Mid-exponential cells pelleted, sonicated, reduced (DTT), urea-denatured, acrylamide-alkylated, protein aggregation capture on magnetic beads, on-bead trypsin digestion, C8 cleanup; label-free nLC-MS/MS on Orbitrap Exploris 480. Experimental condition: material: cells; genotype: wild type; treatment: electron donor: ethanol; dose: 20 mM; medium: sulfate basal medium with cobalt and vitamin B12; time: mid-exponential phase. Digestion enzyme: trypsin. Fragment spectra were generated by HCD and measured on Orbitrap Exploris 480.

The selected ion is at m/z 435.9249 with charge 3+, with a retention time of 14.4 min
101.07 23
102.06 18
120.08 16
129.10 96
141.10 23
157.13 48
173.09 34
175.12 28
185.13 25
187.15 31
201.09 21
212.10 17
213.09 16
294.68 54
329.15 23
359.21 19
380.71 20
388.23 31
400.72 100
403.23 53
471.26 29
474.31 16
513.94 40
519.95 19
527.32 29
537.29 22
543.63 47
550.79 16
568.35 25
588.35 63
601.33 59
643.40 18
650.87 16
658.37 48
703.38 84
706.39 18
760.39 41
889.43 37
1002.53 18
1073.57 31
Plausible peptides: {"KAVEVPNPQVPK": "uncertain"}
Peak identities:
m/z 101.07: immonium Q
m/z 102.06: immonium E
m/z 129.10: y1-18
m/z 141.10: b3-18^2
m/z 527.32: b5
m/z 568.35: y5
Likely also present: LAEQVKAIEGDGKVER (4+, m/z 436.24): y1 175.12, b2 185.13, y5 588.35, y6 703.38, y7 760.39, y8 889.43, y10 1073.57